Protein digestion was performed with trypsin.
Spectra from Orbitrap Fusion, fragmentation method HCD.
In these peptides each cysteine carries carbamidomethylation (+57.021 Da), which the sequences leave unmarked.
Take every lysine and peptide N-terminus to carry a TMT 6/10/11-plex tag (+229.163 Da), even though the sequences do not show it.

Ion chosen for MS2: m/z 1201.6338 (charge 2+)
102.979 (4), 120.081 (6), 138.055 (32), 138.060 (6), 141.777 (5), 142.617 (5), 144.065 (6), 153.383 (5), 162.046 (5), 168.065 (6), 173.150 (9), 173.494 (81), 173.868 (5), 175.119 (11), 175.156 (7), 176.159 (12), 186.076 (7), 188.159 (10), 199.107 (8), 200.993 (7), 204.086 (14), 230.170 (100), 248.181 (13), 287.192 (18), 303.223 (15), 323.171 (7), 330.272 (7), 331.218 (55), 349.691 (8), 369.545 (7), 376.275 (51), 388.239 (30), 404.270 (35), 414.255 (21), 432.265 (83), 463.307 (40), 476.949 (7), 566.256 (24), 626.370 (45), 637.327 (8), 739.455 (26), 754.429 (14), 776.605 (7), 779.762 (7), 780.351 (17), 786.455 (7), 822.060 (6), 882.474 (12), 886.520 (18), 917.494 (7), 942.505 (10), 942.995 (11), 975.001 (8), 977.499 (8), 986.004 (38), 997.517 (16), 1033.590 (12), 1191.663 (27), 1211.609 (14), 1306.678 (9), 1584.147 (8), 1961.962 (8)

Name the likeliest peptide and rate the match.
TTPPQQDVDGTFFLYSK
Probability correct: 99%
Lower-ranked matches: none in contention

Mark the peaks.
- imm F, 120.081
- int TP, 199.107
- whole tag, 230.170
- a1, 303.223
- int PPQ, 323.171
- b1, 331.218
- y1, 376.275
- a2, 404.270
- b2-H2O, 414.255
- b2, 432.265
- y2, 463.307
- int PPQQD, 566.256
- b4, 626.370
- y4, 739.455
- b5, 754.429
- y5, 886.520
- y15-NH3++, 977.499
- y15++, 986.004
- b7, 997.517
- y6, 1033.590
- y8, 1191.663
- b9, 1211.609
- y9, 1306.678

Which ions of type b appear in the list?
b1, b2, b4, b5, b7 and b9.

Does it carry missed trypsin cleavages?
There are none.

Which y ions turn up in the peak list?
y1, y2, y4, y5, y6, y8, y9 and y15.